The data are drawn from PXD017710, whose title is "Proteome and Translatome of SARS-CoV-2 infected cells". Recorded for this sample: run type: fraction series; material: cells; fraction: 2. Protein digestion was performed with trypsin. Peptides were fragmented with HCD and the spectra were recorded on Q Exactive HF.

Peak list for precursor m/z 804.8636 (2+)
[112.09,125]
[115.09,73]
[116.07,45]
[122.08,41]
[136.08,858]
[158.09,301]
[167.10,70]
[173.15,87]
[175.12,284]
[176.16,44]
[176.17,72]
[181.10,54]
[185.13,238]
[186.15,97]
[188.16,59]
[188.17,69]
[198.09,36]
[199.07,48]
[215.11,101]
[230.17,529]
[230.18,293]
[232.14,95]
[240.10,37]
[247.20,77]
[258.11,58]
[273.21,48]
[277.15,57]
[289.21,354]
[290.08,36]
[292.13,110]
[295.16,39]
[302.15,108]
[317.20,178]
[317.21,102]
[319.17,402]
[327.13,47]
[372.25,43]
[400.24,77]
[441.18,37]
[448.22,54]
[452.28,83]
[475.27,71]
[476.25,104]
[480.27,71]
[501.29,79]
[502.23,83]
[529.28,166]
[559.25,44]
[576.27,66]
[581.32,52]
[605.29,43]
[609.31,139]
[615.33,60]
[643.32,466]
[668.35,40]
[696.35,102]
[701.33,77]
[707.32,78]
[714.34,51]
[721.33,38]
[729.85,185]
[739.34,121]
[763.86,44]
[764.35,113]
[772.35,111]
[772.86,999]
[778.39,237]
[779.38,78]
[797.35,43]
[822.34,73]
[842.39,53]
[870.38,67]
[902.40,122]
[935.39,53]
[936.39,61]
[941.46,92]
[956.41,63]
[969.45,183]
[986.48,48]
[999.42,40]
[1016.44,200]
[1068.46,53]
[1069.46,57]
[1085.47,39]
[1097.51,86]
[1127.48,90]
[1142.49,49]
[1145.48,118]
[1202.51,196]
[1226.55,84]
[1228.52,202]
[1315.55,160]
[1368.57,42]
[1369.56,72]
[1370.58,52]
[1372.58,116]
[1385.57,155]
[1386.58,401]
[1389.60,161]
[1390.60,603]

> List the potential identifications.
[+229.1629]-SM[+15.9949]ENYYQESGR (high)

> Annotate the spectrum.
175.12 y1; 232.14 y2; 319.17 y3; 448.22 y4; 576.27 y5; 739.34 y6; 902.40 y7; 1016.44 y8; 1145.48 y9; 317.20 b1; 707.32 b4; 870.38 b5; 158.09 y1-17; 215.11 y2-17; 302.15 y3-17; 559.25 y5-17; 721.33 y6-18; 999.42 y8-17; 1127.48 y9-18; 1228.52 y10-64; 400.24 b2-64; 529.28 b3-64; 643.32 b4-64; 969.45 b6-64; 1097.51 b7-64; 1226.55 b8-64; 289.21 a1; 842.39 a5; 772.86 precursor-64^2; 441.18 int. NYY; 112.09 immonium R-17; 136.08 immonium Y; 230.17 tag ion

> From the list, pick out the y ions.
y1, y2, y3, y4, y5, y6, y7, y8 and y9.

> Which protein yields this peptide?
ATP-dependent DNA helicase Q1 (RECQL, P46063), residues 394 to 404.

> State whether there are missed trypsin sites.
There are none.

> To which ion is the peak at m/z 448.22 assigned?
m/z 448.22 is identified as y4, representing the last 4 residues (ESGR), charge 1+.